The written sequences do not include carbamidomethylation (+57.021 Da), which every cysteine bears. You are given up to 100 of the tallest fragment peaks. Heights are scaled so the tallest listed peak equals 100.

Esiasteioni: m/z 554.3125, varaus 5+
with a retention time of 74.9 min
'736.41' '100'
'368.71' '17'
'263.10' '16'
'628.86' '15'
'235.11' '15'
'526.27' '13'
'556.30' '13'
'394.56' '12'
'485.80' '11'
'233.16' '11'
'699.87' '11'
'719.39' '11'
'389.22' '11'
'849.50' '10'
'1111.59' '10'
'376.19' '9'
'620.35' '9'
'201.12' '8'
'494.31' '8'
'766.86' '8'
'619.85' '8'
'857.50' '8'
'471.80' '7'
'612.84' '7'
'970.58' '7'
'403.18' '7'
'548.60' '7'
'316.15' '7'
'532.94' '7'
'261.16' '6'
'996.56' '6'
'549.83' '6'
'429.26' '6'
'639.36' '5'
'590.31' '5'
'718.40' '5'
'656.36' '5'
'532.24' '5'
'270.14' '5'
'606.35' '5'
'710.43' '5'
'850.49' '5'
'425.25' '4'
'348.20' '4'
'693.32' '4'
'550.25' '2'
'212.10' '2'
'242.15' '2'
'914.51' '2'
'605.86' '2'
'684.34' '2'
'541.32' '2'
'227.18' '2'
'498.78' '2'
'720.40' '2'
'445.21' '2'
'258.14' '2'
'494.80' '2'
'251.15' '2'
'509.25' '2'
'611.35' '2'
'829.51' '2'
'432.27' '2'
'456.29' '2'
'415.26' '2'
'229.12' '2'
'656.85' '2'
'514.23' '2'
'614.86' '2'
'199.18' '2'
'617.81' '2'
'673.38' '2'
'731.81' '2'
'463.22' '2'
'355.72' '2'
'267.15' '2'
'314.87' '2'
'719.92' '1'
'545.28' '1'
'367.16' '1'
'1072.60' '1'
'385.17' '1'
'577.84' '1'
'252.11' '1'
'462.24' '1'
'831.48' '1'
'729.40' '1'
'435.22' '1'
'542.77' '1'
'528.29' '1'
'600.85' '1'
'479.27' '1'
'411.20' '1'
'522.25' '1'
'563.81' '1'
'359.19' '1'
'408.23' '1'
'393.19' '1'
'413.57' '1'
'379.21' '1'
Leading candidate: ALKHLFFIQTGISSIDFIPLHNQK
Match confidence: high, 99%
Mass error: +1.4 ppm; Explained intensity: 75%; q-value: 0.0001; Protein: CD180 antigen (Cd180, Q62192); Taxon: Mus musculus
Fragment annotation:
201.12	int IS
229.12	int ID
233.16	int LF-CO
235.11	int DF-CO
242.15	int IQ
251.15	int HL
252.11	int HN
258.14	y2-NH3
261.16	int LF
263.10	int DF
316.15	int SID
348.20	int PLH
355.72	b6^2
359.19	int TGIS
368.71	y6^2
376.19	int IDF
389.22	y3
403.18	int SSID
408.23	int LFF
425.25	y7^2
429.26	b7^2
432.27	b4-H2O
462.24	int PLHN
463.22	int SIDF
485.80	b8^2
498.78	y8^2
509.25	y4-NH3
526.27	y4
545.28	int HLFF
549.83	b9^2
556.30	y9^2
590.31	int PLHNQ
612.84	y10^2
619.85	b11-H2O^2
620.35	b11-NH3^2
628.86	b11^2
639.36	y5
656.36	y11^2
699.87	y12^2
710.43	b6
719.39	y6-NH3
719.92	b13-H2O^2
720.40	b13-NH3^2
736.41	y6
829.51	a7
849.50	y7
857.50	b7
970.58	b8
996.56	y8
1111.59	y9

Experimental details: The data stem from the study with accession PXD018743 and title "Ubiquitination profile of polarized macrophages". This one is from Mus musculus. Experimental condition: material: macrophages; treatment: lipopolysaccharide; extract: K-ε-GG ubiquitin remnant peptide enrichment. Digestion of the proteins employed trypsin. Instrument = Q Exactive; fragmentation = HCD.